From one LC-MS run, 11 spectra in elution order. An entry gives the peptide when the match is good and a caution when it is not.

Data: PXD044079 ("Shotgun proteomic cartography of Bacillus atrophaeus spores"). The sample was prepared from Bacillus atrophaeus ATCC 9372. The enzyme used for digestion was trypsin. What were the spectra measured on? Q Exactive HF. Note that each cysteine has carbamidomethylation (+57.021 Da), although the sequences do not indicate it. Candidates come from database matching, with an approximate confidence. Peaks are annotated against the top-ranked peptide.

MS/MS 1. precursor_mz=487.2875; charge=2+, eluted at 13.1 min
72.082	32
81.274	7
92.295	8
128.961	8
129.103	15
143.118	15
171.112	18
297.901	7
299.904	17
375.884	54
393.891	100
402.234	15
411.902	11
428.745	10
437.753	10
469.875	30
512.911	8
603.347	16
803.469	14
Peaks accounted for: y5 = 603.347, y7 +SI = 803.469, y7^2+ = 402.234, y8^2+ +A = 437.753, b2 +VA = 171.112, y1-H2O = 129.103, y8-H2O^2+ = 428.745, a2 = 143.118, imm(V) = 72.082
Best hit: VASIKEQAK (very likely)
Modified residues: none
Error: +0.1 ppm
Bonds covered: 3 of 8
Protein's organism: Bacillus atrophaeus
Order not shown by the fragments: S3-I4, K5-K9

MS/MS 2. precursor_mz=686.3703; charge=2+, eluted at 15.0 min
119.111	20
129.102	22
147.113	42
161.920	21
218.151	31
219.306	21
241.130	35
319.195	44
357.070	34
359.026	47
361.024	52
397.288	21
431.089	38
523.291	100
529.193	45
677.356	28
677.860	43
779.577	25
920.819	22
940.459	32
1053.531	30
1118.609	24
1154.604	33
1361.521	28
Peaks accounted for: y1 +K = 147.113, y2 +A = 218.151, y3 +T = 319.195, b9 = 940.459, b10 +L = 1053.531, b11 +T = 1154.604, y1-H2O = 129.102, b2-NH3 = 241.130, parent-H2O^2+ = 677.356, parent-NH3^2+ = 677.860
Best hit: TRPQGSGQQLTAK (very likely)
Modified residues: none
Error: -0.4 ppm
Bonds covered: 4 of 12
Protein's organism: Bacillus atrophaeus
Order not shown by the fragments: T1-Q9

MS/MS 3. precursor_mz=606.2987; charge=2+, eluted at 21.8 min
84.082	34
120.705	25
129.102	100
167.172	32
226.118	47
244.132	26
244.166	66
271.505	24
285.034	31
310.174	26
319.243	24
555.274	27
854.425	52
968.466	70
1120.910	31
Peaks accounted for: y2 +YK = 310.174, y5 +SGT = 555.274, y8 +GEI = 854.425, y9 +N = 968.466, b2 +DK = 244.132, y1-H2O = 129.102, b2-H2O = 226.118, imm(K-NH3) = 84.082
Best hit: DKNGEISGTYK (very likely)
Modified residues: none
Error: -0.1 ppm
Bonds covered: 4 of 10
Protein's organism: Bacillus atrophaeus
Order not shown by the fragments: D1-K2, G4-I6, S7-T9, Y10-K11

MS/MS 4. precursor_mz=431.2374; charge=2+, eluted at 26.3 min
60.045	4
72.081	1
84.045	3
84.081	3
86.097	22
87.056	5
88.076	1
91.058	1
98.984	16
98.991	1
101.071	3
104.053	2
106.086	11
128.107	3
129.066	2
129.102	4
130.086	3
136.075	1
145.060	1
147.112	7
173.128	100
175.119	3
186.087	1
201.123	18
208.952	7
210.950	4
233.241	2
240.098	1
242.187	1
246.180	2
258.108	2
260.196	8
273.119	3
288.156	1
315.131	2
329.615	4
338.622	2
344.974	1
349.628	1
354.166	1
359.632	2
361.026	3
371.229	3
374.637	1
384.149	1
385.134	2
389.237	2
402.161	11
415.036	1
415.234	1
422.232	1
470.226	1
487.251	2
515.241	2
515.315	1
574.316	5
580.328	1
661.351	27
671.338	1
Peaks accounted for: y1 +K = 147.112, y2 +I = 260.196, y3 +E = 389.237, y5 +GQ = 574.316, y6 +S = 661.351, b2 +SL = 201.123, b3 +S = 288.156, y1-H2O = 129.102, y1-NH3 = 130.086, y2-H2O = 242.187, y3-H2O = 371.229, a1 = 60.045, a2 = 173.128, parent-H2O^2+ = 422.232, int. SG = 145.060, int. GQ = 186.087, int. QE-H2O = 240.098, int. QE = 258.108, int. SGQ = 273.119, int. GQE = 315.131, int. SGQE = 402.161, imm(E-H2O) = 84.045, imm(K-NH3) = 84.081, imm(L/I) = 86.097, imm(Q) = 101.071
Best hit: SLSGQEIK (near certain)
Modified residues: none
Error: -0.1 ppm
Bonds covered: 5 of 7
Protein's organism: Bacillus atrophaeus
Order not shown by the fragments: S1-L2, G4-Q5

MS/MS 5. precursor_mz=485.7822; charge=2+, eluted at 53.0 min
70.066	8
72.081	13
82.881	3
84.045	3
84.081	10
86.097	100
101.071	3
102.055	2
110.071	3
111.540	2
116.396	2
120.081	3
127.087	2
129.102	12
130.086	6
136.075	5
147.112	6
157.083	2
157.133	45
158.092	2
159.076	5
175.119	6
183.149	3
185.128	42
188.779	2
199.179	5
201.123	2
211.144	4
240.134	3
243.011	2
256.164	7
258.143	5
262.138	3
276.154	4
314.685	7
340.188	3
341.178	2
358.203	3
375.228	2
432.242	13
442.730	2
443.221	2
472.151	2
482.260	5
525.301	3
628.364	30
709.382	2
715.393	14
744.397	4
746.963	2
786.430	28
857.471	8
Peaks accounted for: y1 +K = 147.112, y2 +D = 262.138, y3 +L = 375.228, y4 +G = 432.242, y6 +PV = 628.364, y6^2+ = 314.685, y7 +S = 715.393, y7^2+ = 358.203, y8 +A = 786.430, y9 +A = 857.471, b2 +LA = 185.128, b3 +A = 256.164, y1-H2O = 129.102, y1-NH3 = 130.086, a2 = 157.133, int. AS = 159.076, int. SPVG = 341.178, int. PVGLD = 482.260, imm(P) = 70.066, imm(V) = 72.081, imm(K-NH3) = 84.081, imm(L/I) = 86.097
Best hit: LAASPVGLDK (near certain)
Modified residues: none
Error: +0.4 ppm
Bonds covered: 8 of 9
Protein's organism: Bacillus atrophaeus
Order not shown by the fragments: P5-V6

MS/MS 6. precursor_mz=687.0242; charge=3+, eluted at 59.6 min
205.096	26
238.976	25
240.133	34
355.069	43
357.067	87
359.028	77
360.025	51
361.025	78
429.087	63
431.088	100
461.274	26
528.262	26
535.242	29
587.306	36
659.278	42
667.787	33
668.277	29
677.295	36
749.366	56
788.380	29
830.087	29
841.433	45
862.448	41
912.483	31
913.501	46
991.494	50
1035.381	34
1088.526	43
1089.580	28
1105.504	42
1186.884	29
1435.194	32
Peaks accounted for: y6 = 749.366, y7 +I = 862.448, y8 +E = 991.494, y15^3+ = 587.306, b8 = 841.433, y9-NH3 = 1088.526
Best hit: GEIKAEVNLNEIDEKTEK (toss-up)

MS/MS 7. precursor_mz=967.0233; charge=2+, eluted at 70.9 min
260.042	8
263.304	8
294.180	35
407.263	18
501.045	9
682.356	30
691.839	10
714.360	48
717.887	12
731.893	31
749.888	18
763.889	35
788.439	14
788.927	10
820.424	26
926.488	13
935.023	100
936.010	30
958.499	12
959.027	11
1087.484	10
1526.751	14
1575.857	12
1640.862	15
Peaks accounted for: y2 +FK = 294.180, y3 +L = 407.263, y11^2+ = 691.839, b12^2+ = 714.360, b13^2+ +V = 763.889, b14^2+ +L = 820.424, b14-CH4SO = 1575.857, parent-CH4SO^2+ = 935.023, parent-NH3^2+ = 958.499
Best hit: LARPLHSYVM(ox)ENVLFK (very likely)
Modified residues: oxidation on M10
Error: +1.5 ppm
Bonds covered: 4 of 15
Protein's organism: Bacillus atrophaeus
Order not shown by the fragments: L1-L5, H6-N12, F15-K16

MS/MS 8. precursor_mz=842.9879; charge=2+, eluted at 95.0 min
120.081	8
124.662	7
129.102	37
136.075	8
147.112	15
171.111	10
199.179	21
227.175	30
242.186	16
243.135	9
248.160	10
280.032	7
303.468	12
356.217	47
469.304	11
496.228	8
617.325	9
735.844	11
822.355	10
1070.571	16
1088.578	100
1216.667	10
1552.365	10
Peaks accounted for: y1 +K = 147.112, y2 +T = 248.160, y10 = 1088.578, y11 +K = 1216.667, b2 +LL = 227.175, b3 +E = 356.217, b4 +L = 469.304, y1-H2O = 129.102, y10-H2O = 1070.571, a2 = 199.179, int. LK = 242.186, int. LE = 243.135
Best hit: LLELKPSTAIEEITK (very likely)
Modified residues: none
Error: -2.7 ppm
Bonds covered: 6 of 14
Protein's organism: Bacillus atrophaeus
Order not shown by the fragments: P6-I13

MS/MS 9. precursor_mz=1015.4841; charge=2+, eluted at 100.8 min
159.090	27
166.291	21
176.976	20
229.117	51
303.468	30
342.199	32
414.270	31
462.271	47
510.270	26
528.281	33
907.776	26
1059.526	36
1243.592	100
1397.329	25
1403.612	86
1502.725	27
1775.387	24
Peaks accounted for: y4 = 462.271, y9 = 1059.526, y11 +PS = 1243.592, y12 +C = 1403.612, b2 +EV = 229.117, b3 +I = 342.199, b4 +W = 528.281, b4-H2O = 510.270, imm(W) = 159.090
Best hit: EVIWVCPSPENQEPAFK (very likely)
Modified residues: only the fixed ones
Error: -3.9 ppm
Bonds covered: 7 of 16
Protein's organism: Bacillus atrophaeus
Order not shown by the fragments: E1-V2, P7-S8, P9-E13, P14-K17

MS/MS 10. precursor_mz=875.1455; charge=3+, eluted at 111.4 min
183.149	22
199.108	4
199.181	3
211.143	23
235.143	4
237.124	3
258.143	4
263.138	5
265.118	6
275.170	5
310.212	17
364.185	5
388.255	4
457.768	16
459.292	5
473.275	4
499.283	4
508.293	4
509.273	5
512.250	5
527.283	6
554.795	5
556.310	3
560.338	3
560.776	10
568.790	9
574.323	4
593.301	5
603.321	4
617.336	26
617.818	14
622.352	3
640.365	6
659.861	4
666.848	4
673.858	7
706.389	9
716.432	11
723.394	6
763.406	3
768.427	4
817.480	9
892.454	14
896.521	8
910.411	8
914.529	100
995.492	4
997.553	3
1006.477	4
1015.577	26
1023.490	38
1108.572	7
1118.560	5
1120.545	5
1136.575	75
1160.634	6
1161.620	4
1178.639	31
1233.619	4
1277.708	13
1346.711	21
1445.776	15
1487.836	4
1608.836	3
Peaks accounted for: y2 +QK = 275.170, y3 +I = 388.255, y4 +A = 459.292, y5 +T = 560.338, y7 +VG = 716.432, y8 +T = 817.480, y9 +P = 914.529, y9^2+ = 457.768, y10 +T = 1015.577, y10^2+ = 508.293, y11 +Y = 1178.639, y12 +V = 1277.708, y14 +PI = 1487.836, b5 = 593.301, b6 +L = 706.389, b7 +G = 763.406, b8 +E = 892.454, b9 +M = 1023.490, b9^2+ = 512.250, b10 +L = 1136.575, b10^2+ = 568.790, b11 +P = 1233.619, b12 +I = 1346.711, b12^2+ = 673.858, b13 +V = 1445.776, b13^2+ = 723.394, b14 +Y = 1608.836, y2-NH3 = 258.143, y9-H2O = 896.521, y10-H2O^2+ = 499.283, y11-H2O = 1160.634, y11-NH3 = 1161.620, b10-H2O = 1118.560, a2 = 199.181, a9 = 995.492, a10 = 1108.572, int. LP-CO = 183.149, int. TP = 199.108, int. LP = 211.143, int. VY-CO = 235.143, int. YT-CO = 237.124, int. VY = 263.138, int. YT = 265.118, int. PIV = 310.212, int. VYT = 364.185, int. PIVY = 473.275, int. PTVGTA = 527.283, int. PIVYT = 574.323
Best hit: LLNDHLGEMLPIVYTPTVGTAIQK (near certain)
Modified residues: none
Error: +2.1 ppm
Bonds covered: 17 of 23
Protein's organism: Bacillus atrophaeus
Order not shown by the fragments: L1-H5, V18-G19, Q23-K24

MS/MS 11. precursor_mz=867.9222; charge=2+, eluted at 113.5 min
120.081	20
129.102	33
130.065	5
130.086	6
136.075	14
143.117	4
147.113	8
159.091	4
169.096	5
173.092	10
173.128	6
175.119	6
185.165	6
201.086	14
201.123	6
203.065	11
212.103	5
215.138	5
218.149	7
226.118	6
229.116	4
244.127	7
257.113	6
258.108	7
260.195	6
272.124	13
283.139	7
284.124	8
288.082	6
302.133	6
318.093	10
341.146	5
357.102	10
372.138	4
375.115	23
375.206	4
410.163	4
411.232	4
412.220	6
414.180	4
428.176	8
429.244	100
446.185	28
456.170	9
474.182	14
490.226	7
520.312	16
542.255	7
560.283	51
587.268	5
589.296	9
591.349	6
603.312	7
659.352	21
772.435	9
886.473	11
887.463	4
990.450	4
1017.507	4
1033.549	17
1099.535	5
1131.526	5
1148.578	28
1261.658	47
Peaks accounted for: y1 +K = 147.113, y2 +A = 218.149, y4 +PN = 429.244, y5 +M = 560.283, y6 +V = 659.352, y7 +I = 772.435, y8 +N = 886.473, y9 +F = 1033.549, y10 +D = 1148.578, y11 +L = 1261.658, b2 +SD = 203.065, b3 +D = 318.093, b4 +G = 375.115, b5 +V = 474.182, b6 +L = 587.268, y1-H2O = 129.102, y1-NH3 = 130.086, y2-NH3 = 201.123, y4-H2O = 411.232, y4-NH3 = 412.220, b4-H2O = 357.102, b5-H2O = 456.170, a5 = 446.185, int. PN = 212.103, int. LD = 229.116, int. DGV = 272.124, int. PNA = 283.139, int. DDG = 288.082, int. MPNA = 414.180, int. LDFN = 490.226, imm(F) = 120.081
Best hit: SDDGVLDFNIVMPNAK (near certain)
Modified residues: none
Error: +0.2 ppm
Bonds covered: 13 of 15
Protein's organism: Bacillus atrophaeus
Order not shown by the fragments: S1-D2, P13-N14